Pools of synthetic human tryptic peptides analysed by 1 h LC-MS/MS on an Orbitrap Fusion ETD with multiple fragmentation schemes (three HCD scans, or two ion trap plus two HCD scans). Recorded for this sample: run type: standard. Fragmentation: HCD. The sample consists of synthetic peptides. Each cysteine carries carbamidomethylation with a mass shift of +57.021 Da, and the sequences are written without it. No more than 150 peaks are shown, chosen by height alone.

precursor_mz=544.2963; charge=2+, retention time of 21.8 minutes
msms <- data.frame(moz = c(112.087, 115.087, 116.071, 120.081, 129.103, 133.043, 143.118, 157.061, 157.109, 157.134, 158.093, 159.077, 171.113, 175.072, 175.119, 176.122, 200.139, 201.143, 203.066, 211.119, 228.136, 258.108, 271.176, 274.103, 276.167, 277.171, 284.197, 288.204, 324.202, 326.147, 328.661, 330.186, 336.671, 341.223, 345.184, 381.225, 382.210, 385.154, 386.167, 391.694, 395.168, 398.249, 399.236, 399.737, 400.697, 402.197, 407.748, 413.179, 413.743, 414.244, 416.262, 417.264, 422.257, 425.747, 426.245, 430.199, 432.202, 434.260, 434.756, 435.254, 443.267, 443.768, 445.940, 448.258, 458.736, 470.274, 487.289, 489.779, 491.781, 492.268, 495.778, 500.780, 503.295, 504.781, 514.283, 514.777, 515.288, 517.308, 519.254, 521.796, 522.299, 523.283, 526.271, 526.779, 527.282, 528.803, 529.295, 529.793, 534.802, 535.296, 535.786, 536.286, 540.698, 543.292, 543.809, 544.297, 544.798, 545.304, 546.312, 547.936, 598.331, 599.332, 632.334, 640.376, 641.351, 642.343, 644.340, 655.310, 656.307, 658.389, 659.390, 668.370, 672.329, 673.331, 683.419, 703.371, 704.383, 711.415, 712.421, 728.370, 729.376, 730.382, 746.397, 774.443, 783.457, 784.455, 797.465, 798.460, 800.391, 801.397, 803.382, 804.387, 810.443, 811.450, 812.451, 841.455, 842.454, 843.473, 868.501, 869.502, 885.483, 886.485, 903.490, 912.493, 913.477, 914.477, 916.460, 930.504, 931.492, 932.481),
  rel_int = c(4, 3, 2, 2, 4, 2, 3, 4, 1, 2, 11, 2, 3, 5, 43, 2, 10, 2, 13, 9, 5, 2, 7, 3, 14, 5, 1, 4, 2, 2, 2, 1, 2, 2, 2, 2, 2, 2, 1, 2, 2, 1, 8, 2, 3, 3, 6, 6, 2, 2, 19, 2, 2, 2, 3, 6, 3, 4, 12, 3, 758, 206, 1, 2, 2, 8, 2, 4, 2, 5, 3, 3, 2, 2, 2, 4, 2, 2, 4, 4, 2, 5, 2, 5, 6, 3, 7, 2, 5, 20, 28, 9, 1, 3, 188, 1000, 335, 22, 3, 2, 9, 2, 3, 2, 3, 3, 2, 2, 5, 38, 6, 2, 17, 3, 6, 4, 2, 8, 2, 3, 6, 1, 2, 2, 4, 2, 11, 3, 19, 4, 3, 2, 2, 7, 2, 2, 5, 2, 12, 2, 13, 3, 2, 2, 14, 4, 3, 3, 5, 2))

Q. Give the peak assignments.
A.
y1 +R 175.12
y2 +L 288.20
y3 +Q 416.26
y5 +LE 658.39
y6^2+ +R 407.75
y7^2+ +A 443.27
y8^2+ +D 500.78
b2 +SD 203.07
b3 +A 274.10
b6 +RLE 672.33
b6^2+ 336.67
b7 +Q 800.39
b7^2+ 400.70
b8 +L 913.48
y1-H2O 157.11
y1-NH3 158.09
y2-NH3 271.18
y3-H2O 398.25
y3-NH3 399.24
y5-H2O 640.38
y6-NH3 797.47
y7-NH3 868.50
y7-H2O^2+ 434.26
y7-NH3^2+ 434.76
y8-NH3^2+ 492.27
b4-NH3 413.18
b6-NH3 655.31
b7-H2O^2+ 391.69
a2 175.07
a6 644.34
a8 885.48
prec-H2O^2+ 535.30
prec-NH3^2+ 535.79
prec^2+ 544.30
internal EQ 258.11
internal ARLE 470.27
Imm-R-NH3 112.09
y1 isotope 176.12
y3 isotope 417.26
y7-NH3^2+ isotope 435.25
y7^2+ isotope 443.77
prec-NH3^2+ isotope 536.29
prec^2+ isotope 544.80
prec^2+ 2nd isotope 545.30
y5 isotope 659.39
b6 isotope 673.33
b7 isotope 801.40
y7-NH3 isotope 869.50
a8 isotope 886.49
b8 isotope 914.48

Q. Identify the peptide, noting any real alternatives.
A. SDARLEQLR
Estimated probability: 99%